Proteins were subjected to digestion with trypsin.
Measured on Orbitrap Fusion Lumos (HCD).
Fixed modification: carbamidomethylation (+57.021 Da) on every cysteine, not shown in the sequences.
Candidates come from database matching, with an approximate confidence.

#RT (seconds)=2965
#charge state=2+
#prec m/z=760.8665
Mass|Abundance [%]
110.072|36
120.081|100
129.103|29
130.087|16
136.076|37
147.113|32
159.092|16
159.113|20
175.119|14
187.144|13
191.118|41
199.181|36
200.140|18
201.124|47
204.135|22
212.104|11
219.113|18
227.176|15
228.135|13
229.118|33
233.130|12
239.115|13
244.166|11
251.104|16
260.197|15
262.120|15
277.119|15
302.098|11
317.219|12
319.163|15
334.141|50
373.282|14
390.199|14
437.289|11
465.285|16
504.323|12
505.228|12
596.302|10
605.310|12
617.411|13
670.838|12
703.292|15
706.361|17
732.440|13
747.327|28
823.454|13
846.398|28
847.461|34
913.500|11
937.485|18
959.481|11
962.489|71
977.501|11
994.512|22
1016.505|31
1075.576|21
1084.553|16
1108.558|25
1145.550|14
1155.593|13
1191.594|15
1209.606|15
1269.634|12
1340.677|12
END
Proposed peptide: DLFEGLVNQDAN[Deamidated]GK
Probability: 99%
Mods: deamidation on N12; Precursor mass error: +2.0 ppm; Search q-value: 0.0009
Annotation:
147.113,y1
204.135,y2
319.163,y3
390.199,y4
747.327,y7
846.398,y8
959.481,y9
1145.550,y11
229.118,b2
505.228,b4
1016.505,b9
129.103,y1-H2O
130.087,y1-NH3
201.124,a2
302.098,int DAN[Deamidated]
334.141,int FEG
120.081,immonium F